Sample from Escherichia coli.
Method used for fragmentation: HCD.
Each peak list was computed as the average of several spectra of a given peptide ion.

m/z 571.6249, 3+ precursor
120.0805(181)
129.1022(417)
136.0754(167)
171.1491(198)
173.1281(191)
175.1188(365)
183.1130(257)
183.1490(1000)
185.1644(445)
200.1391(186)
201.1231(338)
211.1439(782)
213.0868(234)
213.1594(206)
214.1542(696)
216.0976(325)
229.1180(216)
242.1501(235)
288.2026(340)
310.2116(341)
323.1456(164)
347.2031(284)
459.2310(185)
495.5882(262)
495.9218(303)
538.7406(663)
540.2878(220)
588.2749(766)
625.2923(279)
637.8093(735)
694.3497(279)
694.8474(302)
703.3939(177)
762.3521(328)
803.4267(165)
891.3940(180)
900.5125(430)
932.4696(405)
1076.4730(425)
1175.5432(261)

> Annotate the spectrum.
136.08 Y immonium
175.12 y1
201.12 a2
229.12 b2
310.21 int. PLV
347.20 y3
495.59 y13 3+
495.92 y13 3+ iso1
538.74 y9 2+
588.27 y10 2+
625.29 y5
637.81 y11 2+
694.35 y12 2+
694.85 y12 2+ iso1
762.35 y6
891.39 y7
1076.47 y9
1175.54 y10

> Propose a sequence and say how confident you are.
{"LDPLVVGQEHYDTAR": "very strong"}